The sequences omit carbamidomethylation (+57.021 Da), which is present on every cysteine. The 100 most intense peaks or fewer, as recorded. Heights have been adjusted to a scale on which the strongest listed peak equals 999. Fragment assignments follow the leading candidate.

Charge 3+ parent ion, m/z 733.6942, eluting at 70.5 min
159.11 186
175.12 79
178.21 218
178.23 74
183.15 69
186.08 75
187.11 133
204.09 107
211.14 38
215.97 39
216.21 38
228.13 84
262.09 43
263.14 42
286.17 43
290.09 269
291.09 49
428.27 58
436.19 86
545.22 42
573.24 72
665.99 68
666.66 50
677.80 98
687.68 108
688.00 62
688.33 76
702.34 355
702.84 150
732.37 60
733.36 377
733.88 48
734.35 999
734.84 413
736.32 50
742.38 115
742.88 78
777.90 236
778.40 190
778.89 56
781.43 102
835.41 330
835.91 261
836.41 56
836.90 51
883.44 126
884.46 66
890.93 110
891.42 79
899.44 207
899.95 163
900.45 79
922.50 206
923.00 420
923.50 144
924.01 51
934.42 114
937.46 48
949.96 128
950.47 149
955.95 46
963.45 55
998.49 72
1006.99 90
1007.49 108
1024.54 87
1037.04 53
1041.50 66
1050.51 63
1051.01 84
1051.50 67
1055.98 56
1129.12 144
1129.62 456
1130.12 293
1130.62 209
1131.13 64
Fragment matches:
mz,ion
175.12,y1 +R
428.27,y3 +PR
883.44,y6 +YYE
742.38,y12 2+
777.90,y13 2+ +A
835.41,y14 2+ +D
899.44,y15 2+ +Q
949.96,y16 2+ +T
1006.99,y17 2+ +N
1050.51,y18 2+ +S
187.11,b2 +VS
890.93,y15-NH3 2+
1041.50,y18-H2O 2+
159.11,a2
778.40,y13 2+ isotope
778.89,y13 2+ 2nd isotope
835.91,y14 2+ isotope
836.41,y14 2+ 2nd isotope
836.90,y14 2+ 3rd isotope
950.47,y16 2+ isotope
1007.49,y17 2+ isotope
1051.01,y18 2+ isotope
1051.50,y18 2+ 2nd isotope
Peptide call: VSNTQDASVSIVDYYEPRR, probability 99%
PTMs: none | Chemical formula: C94H147N27O34 | Theoretical neutral mass: 2198.0604 Da | Share of listed intensity explained: 29% | Bond coverage: 10 of 18 | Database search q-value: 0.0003 | Source protein: CD109 antigen (EGK_15081, G7MPR0) | Species: Macaca mulatta | Observed mass: 2198.061 Da | Residues the ladder does not order: S8-D13, Y14-E16, P17-R18

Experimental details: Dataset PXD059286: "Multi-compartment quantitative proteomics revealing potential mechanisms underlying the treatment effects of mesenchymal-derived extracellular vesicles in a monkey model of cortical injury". The sample was obtained from Macaca mulatta. Digestion: trypsin. MS2 spectra: HCD, acquired on Orbitrap Fusion Lumos.